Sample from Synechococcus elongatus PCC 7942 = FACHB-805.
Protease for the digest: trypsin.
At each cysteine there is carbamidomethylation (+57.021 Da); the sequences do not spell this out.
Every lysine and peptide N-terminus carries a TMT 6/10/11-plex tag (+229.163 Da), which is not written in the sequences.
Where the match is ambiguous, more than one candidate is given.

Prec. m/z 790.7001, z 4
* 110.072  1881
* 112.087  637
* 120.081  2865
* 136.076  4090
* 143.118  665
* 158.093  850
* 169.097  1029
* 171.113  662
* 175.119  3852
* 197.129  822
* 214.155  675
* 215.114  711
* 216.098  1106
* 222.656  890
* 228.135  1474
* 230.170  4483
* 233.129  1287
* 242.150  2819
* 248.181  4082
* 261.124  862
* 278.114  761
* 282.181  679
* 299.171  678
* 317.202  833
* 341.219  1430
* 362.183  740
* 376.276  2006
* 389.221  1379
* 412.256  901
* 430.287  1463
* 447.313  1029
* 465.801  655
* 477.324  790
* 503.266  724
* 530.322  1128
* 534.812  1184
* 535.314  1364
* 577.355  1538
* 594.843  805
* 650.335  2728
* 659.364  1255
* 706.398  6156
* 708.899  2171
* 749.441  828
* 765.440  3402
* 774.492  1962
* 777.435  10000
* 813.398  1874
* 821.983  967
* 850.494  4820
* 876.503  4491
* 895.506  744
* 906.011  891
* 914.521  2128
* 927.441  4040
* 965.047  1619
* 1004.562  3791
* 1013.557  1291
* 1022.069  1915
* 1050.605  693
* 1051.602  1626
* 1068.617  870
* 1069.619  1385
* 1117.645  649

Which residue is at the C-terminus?
Lysine, symbol K.

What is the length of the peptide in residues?
24 residues in total.

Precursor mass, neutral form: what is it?
3158.771 Da, found by subtracting 1.00728 from the m/z and multiplying the difference by 4.

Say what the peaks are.
376.28 is y1 +K, 477.32 is y2 +T, 774.49 is y5 +PTV, 465.80 is y6^2+ +R, 530.32 is y7^2+ +E, 594.84 is y8^2+ +E, 659.36 is y9^2+ +E, 708.90 is y10^2+ +V, 765.44 is y11^2+ +L, 821.98 is y12^2+ +I, 850.49 is y13^2+ +G, 914.52 is y14^2+ +Q, 965.05 is y15^2+ +T, 1022.07 is y16^2+ +N, 317.20 is b1 +S, 430.29 is b2 +I, 577.36 is b3 +F, 706.40 is b4 +E, 777.44 is b5 +A, 876.50 is b6 +V, 1004.56 is b7 +Q, 1117.65 is b8 +I, 906.01 is y14-NH3^2+, 1013.56 is y16-NH3^2+, 749.44 is a5, 143.12 is internal-AV-CO, 171.11 is internal-AV, 214.16 is internal-QI-CO, 216.10 is internal-NT, 228.14 is internal-VQ, 242.15 is internal-QI, 299.17 is internal-AVQ, 341.22 is internal-VQI, 412.26 is internal-AVQI, 112.09 is Imm-R-NH3, 120.08 is Imm-F, 230.17 is tag ion

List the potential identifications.
SIFEAVQINTQGILVEEERPTVTK
Confidence: very high, 99%
Lower-ranked matches: none

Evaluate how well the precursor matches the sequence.
The m/z should be 790.6971 in theory, so the error is +3.8 ppm.

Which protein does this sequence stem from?
RfaE bifunctional protein, domain I (Synpcc7942_2339, Q31KQ0), residues 101 to 124 (shared; other genes: 1).

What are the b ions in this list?
b1, b2, b3, b4, b5, b6, b7 and b8.

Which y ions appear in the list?
y1, y2, y5, y6, y7, y8, y9, y10, y11, y12, y13, y14, y15 and y16.